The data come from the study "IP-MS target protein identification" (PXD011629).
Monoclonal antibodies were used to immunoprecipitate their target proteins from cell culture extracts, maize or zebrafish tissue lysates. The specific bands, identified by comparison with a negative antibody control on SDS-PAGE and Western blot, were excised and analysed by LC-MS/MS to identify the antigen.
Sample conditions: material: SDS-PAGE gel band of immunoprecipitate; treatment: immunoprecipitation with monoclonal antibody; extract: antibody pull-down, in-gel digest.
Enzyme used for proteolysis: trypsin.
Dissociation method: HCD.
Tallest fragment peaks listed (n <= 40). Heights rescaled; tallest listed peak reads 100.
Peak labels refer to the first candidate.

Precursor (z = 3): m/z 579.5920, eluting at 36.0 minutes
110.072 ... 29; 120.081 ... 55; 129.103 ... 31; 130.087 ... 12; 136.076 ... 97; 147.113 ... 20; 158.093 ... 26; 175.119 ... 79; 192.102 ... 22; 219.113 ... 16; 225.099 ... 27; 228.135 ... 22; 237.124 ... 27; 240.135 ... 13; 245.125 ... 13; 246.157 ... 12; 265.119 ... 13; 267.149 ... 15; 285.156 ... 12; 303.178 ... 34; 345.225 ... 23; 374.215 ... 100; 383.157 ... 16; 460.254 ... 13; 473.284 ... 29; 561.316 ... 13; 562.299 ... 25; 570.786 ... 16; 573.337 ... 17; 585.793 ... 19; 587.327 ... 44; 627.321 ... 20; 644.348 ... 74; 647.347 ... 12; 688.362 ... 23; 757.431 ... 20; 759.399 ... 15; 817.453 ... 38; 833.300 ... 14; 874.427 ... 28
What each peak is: 175.12 y1 | 246.16 y2 | 303.18 y3 | 374.22 y4 | 473.28 y5 | 587.33 y6 | 644.35 y7 | 757.43 y8 | 265.12 b2 | 833.30 b6 | 158.09 y1-NH3 | 627.32 y7-NH3 | 237.12 a2 | 228.14 VAG internal | 285.16 LGN internal | 136.08 Y immonium
Suggested sequence: YTYM[+15.9949]EEM[+15.9949]LGNVAGAR (99%)
Modified residues: oxidation on M4 and oxidation on M7; Error: -0.2 ppm; Protein: Crooked neck-like protein 1 (CRNKL1, Q9BZJ0); Position in protein: 316-330; Taxon: Homo sapiens; Precursor neutral mass: 1735.754 Da; Residues whose order the peaks leave open: Y1-T2, Y3-E6